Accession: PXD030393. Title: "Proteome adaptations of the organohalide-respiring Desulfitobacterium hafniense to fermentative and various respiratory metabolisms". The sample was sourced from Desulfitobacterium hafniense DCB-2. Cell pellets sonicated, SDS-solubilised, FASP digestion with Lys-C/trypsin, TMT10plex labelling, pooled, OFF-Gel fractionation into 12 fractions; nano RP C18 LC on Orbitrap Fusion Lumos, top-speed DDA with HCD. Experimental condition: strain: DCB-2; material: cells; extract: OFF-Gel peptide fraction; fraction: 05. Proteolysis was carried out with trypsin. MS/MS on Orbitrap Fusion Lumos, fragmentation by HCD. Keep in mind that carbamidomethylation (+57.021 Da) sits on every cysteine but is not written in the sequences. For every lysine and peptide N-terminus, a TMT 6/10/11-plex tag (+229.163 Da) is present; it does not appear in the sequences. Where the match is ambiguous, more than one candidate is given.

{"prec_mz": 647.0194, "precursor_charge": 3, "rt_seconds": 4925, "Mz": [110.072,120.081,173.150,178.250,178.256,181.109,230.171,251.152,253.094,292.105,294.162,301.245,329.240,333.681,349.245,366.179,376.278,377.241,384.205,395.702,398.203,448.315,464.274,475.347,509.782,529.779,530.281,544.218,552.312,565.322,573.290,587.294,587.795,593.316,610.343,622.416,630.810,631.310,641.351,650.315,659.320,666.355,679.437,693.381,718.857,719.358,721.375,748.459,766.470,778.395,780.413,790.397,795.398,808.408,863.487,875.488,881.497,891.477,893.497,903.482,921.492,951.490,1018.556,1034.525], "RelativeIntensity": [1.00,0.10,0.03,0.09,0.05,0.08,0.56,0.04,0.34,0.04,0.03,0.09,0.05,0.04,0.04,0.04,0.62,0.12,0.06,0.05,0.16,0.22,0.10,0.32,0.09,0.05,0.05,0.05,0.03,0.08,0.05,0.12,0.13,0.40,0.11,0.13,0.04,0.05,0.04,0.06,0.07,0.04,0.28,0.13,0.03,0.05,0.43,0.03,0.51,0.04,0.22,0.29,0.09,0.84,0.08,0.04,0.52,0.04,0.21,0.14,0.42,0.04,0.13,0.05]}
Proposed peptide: FSEQSLHDSGFVK
How sure: secure
Not ruled out: none
Modifications: only the fixed ones; Theoretical neutral mass: 1938.0253 Da; Mass error: +5.7 ppm; Explained intensity: 84%; Bond coverage: 12 of 12; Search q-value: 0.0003; Source protein: Arginine--tRNA ligase (argS, B8FZ89); Position in protein: 264-276; Neutral mass: 1938.036 Da; Stretches of unproven order: none
Fragment annotation: y(1) at 376.28, y(2) at 475.35, y(3) at 622.42, y(4) at 679.44, y(5) at 766.47, y(6) at 881.50, y(7) at 1018.56, y(7)++ at 509.78, b(1) at 377.24, b(2) at 464.27, b(3) at 593.32, b(4) at 721.38, b(5) at 808.41, b(6) at 921.49, b(7)++ at 529.78, b(8)++ at 587.29, b(9)++ at 630.81, b(10)++ at 659.32, y(5)-H2O at 748.46, y(6)-H2O at 863.49, b(5)-H2O at 790.40, b(6)-H2O at 903.48, b(10)-H2O++ at 650.32, a(1) at 349.25, a(3) at 565.32, a(4) at 693.38, a(5) at 780.41, a(6) at 893.50, internal LH at 251.15, internal HD at 253.09, internal LHD at 366.18, H immonium at 110.07, F immonium at 120.08, intact tag at 230.17, b(7)++ M+1 at 530.28, b(8)++ M+1 at 587.80, b(9)++ M+1 at 631.31